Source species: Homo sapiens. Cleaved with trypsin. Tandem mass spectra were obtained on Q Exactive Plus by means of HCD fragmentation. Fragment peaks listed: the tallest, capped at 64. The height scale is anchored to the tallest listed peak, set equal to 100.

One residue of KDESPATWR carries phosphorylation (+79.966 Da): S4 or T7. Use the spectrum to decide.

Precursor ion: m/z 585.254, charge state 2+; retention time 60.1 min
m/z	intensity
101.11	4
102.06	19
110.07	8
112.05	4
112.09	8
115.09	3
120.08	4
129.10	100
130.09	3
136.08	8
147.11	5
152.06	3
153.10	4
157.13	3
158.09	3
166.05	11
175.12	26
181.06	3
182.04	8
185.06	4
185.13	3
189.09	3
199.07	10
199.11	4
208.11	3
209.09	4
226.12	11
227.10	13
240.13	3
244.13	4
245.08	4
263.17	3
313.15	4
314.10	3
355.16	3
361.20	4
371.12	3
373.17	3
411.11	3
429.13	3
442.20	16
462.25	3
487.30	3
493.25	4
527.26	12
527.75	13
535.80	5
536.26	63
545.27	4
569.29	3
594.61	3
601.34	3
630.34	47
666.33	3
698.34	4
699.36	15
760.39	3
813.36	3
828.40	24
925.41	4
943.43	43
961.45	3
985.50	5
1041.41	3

Checked against y3 at 462.25 and y5 at 630.34: S4 fits, no fit for T7. The location is S4: KDES(+79.97)PATWR.

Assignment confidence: almost certain
Labelled peaks: 101.11 [a1] | 102.06 [immonium E] | 112.09 [immonium R-NH3] | 158.09 [y1-NH3] | 175.12 [y1] | 226.12 [b2-H2O] | 227.10 [b2-NH3] | 244.13 [b2] | 245.08 [int(DE)] | 355.16 [b3-H2O] | 361.20 [y2] | 373.17 [b3] | 442.20 [b4-H3PO4] | 462.25 [y3] | 536.26 [prec-H3PO4++] | 630.34 [y5] | 699.36 [y6-H3PO4] | 828.40 [y7-H3PO4] | 943.43 [y8-H3PO4] | 1041.41 [y8]